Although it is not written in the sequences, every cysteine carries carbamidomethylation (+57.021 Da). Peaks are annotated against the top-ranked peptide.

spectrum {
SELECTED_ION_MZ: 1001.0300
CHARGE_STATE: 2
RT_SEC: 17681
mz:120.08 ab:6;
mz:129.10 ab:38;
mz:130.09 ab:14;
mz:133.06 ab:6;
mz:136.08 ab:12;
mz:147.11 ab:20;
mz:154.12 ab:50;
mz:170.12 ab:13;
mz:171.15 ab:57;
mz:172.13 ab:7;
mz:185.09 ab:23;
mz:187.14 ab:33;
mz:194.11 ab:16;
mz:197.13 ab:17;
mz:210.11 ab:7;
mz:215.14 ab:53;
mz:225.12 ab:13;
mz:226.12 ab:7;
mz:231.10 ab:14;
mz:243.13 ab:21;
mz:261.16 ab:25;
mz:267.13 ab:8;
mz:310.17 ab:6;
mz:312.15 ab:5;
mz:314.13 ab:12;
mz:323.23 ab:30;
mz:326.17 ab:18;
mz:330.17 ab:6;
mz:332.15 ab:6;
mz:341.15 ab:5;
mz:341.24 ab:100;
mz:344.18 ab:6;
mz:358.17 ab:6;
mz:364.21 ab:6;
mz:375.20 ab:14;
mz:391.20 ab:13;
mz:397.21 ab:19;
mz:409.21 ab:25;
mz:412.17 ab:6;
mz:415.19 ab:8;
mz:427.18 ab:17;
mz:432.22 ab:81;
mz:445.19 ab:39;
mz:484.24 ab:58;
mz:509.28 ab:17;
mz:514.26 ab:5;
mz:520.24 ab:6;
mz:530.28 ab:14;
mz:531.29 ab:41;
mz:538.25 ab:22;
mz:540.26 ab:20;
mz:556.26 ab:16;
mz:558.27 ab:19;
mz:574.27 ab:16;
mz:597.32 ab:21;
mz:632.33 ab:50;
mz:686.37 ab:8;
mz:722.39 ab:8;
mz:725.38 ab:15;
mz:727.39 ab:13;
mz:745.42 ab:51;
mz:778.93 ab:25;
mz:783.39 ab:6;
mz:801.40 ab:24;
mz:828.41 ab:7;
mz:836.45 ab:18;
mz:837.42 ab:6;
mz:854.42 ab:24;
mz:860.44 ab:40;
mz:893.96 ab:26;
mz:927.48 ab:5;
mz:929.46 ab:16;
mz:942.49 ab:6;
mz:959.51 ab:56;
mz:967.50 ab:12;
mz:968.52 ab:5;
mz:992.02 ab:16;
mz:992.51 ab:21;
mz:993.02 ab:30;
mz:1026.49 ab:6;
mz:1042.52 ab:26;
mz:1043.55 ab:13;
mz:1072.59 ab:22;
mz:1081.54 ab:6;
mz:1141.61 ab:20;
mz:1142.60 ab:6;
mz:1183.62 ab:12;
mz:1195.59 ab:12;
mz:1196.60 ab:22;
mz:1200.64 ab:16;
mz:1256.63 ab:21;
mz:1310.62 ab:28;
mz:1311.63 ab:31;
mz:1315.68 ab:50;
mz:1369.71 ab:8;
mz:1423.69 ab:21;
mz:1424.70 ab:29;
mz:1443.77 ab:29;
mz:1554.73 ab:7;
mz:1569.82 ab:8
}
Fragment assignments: y1-18 = 129.10, y1-17 = 130.09, y1 = 147.11, a2 = 187.14, b2-18 = 197.13, b2 = 215.14, y2 = 261.16, b3-18 = 312.15, b3 = 330.17, y3-17 = 358.17, y3 = 375.20, y4-17 = 415.19, b4-18 = 427.18, y4 = 432.22, b4 = 445.19, y5-17 = 514.26, a5 = 530.28, y5 = 531.29, b5-18 = 540.26, b5 = 558.27, y6 = 632.33, b6 = 686.37, y13(2+) = 722.39, y7 = 745.42, y14(2+) = 778.93, b7-18 = 783.39, b7 = 801.40, y15(2+) = 836.45, y8 = 860.44, y16(2+) = 893.96, b8 = 929.46, y9-17 = 942.49, y9 = 959.51, precursor-18(2+) = 992.02, precursor-17(2+) = 992.51, precursor-17(2+) isotope = 993.02, y10 = 1072.59, b10 = 1141.61, y11-17 = 1183.62, y11 = 1200.64, b11 = 1256.63, y12 = 1315.68, b12 = 1369.71, y13 = 1443.77, b14 = 1569.82
Suggested sequence: TIDDLKDQIVDLTVGNNK
Estimated confidence: 99%
Next best: -
Mods: none; Formula: C85H145N23O32; Monoisotopic mass: 2000.0426 Da; Bonds covered: 16 of 17; Protein's organism: Homo sapiens; Stretches of unproven order: T1-I2

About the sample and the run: The material is from Homo sapiens. Recorded for this sample: extract: multidrug inhibitor bead kinase enrichment; method: 2 m monolithic silica-C18 column, Q Exactive. MS2 fragmentation method: HCD.